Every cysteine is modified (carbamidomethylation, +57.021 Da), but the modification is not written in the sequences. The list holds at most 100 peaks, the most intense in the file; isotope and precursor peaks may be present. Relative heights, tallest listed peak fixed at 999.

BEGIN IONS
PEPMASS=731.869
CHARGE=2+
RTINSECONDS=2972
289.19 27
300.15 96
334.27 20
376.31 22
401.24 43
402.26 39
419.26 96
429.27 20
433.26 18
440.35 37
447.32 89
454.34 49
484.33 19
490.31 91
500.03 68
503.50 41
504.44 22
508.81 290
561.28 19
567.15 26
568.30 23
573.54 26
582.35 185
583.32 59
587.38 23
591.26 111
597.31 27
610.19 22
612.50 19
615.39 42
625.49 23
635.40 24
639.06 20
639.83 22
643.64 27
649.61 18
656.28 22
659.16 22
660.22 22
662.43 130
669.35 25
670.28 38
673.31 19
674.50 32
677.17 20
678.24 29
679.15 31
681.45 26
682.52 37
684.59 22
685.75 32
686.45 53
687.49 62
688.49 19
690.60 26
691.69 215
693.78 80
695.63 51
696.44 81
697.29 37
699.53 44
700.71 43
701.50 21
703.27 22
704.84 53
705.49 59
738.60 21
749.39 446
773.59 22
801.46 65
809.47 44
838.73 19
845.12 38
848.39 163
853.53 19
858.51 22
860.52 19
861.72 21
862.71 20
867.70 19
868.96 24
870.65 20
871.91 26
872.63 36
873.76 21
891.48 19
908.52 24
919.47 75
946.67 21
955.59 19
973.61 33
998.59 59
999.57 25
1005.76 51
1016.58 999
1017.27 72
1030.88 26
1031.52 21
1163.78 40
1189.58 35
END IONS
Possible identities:
1) ADLFPAVSANASGSR (firm, 99%)
Elemental formula: C62H99N19O22
Calculated monoisotopic mass: 1461.7212 Da
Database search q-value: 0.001
Precursor neutral mass: 1461.723 Da
Assignments: y6 = 591.26, y7 +A = 662.43, y8 +S = 749.39, y9 +V = 848.39, y10 +A = 919.47, y11 +P = 1016.58, y11^2+ = 508.81, y12^2+ +F = 582.35, b3 +ADL = 300.15, b4 +F = 447.32, b6 +PA = 615.39, b8 +VS = 801.46, b9 +A = 872.63, y11-H2O = 998.59, b4-H2O = 429.27, b6-H2O = 597.31, a4 = 419.26, a6 = 587.38, a7 = 686.45, b7-H2O or y14^2+ = 696.44, b9 isotope = 873.76

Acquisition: Protein cleavage by trypsin. Low-resolution MS/MS; allow 0.5 m/z on fragment masses.